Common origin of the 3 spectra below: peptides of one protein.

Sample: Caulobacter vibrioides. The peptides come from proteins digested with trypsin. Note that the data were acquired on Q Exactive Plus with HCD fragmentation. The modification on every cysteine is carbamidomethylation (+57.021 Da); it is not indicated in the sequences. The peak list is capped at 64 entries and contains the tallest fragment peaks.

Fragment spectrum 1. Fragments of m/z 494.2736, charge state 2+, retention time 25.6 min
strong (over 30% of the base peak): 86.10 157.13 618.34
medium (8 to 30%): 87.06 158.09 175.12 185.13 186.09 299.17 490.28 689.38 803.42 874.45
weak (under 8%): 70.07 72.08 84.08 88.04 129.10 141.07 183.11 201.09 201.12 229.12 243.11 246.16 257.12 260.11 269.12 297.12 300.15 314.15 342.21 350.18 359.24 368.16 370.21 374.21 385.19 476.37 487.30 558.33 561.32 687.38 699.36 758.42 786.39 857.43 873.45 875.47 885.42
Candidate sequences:
  LANAGAMLAR (prob. 99%)
Assignments: [(86.10, "imm. L/I"), (618.34, "y6+"), (157.13, "a2+"), (185.13, "b2+"), (803.42, "y8+"), (689.38, "y7+"), (87.06, "imm. N"), (158.09, "y1-NH3+"), (186.09, "int. AN"), (874.45, "y9+"), (299.17, "b3+"), (175.12, "y1+"), (490.28, "y4+"), (561.32, "y5+"), (857.43, "y9-NH3+"), (359.24, "y3+"), (786.39, "y8-NH3+"), (246.16, "y2+"), (342.21, "y3-NH3+"), (257.12, "int. ANA"), (260.11, "int. GAM"), (243.11, "int. NAG"), (314.15, "int. ANAG"), (370.21, "b4+")]

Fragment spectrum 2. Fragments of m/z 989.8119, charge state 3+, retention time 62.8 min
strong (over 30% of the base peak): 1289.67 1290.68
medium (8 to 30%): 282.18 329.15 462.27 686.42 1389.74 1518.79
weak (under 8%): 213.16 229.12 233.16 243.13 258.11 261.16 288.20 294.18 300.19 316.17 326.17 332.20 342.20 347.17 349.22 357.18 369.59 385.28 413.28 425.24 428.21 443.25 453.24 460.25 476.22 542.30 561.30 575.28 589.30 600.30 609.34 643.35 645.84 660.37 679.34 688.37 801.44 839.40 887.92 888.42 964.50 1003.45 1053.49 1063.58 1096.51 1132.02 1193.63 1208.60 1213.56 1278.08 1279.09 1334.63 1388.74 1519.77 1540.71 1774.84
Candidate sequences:
  VTVIEYASVACPHCATWNAEVFPAFK (prob. 99%)
Assignments: [(462.27, "y4+"), (282.18, "b3-H2O+"), (342.20, "int. VIE"), (609.34, "y5+"), (294.18, "y2+"), (1096.51, "y19++"), (1278.08, "y22++"), (1774.84, "y15+"), (888.42, "y15++ M+1"), (300.19, "b3+"), (839.40, "y14++"), (1540.71, "y13+"), (1132.02, "y20++"), (887.92, "y15++"), (1213.56, "y21++"), (316.17, "int. FPA"), (1003.45, "y17++"), (443.25, "int. TVIE"), (385.28, "a4+"), (1208.60, "y10+"), (1334.63, "y23++"), (413.28, "b4+")]
Another precursor seems to contribute: LFAQEVPEVYDGVIEIR, charge 2, m/z 989.02; its peaks: b2+ 261.16, y2+ 288.20, b3+ 332.20, b4+ 460.25, b5+ 589.30, y6+ 686.42, b6+ 688.37, y7+ 801.44, y8+ 964.50, y9+ 1063.58, y11+ 1289.67, y12+ 1388.74

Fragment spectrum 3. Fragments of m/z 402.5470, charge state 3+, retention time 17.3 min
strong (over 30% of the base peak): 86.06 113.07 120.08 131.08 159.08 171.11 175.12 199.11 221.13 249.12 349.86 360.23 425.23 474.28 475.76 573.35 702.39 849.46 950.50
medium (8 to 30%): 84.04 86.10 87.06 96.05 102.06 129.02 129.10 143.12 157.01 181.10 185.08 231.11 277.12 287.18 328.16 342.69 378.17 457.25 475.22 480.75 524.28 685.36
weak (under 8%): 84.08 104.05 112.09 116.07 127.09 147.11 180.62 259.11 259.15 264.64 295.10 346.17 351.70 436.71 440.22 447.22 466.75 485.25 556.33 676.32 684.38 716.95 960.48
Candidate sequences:
  GTPTFEVNGKR (prob. 99%)
Assignments: [(131.08, "a2+"), (221.13, "int. TF-CO"), (171.11, "int. TP-CO"), (702.39, "y6+"), (474.28, "y4+"), (573.35, "y5+"), (159.08, "b2+"), (849.46, "y7+"), (425.23, "y7++"), (475.76, "y8++"), (249.12, "int. TF"), (175.12, "y1+"), (360.23, "y3+"), (120.08, "imm. F"), (349.86, "y9+++"), (199.11, "int. TP"), (950.50, "y8+"), (277.12, "int. FE"), (475.22, "int. PTFE"), (524.28, "y9++"), (181.10, "int. TP-H2O"), (102.06, "imm. E"), (457.25, "y4-NH3+"), (87.06, "imm. N"), (287.18, "y5++"), (378.17, "int. TFE"), (328.16, "int. PTF-H2O"), (84.04, "imm. E-H2O"), (231.11, "int. TF-H2O"), (685.36, "y6-NH3+"), (342.69, "y6-H2O++"), (180.62, "y3++"), (346.17, "int. PTF"), (112.09, "imm. R-NH3"), (84.08, "imm. K-NH3"), (259.11, "int. FE-H2O"), (466.75, "y8-H2O++"), (684.38, "y6-H2O+"), (351.70, "y6++"), (447.22, "int. TPTF")]

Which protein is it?
Thiol:disulfide interchange protein dsbA (CCNA_00379, A0A0H3C562).

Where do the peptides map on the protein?
VTVIEYASVACPHCATWNAEVFPAFK (42-67), LANAGAMLAR (90-99), GTPTFEVNGKR (171-181).

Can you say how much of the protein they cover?
47 of 204 amino acid residues (23%).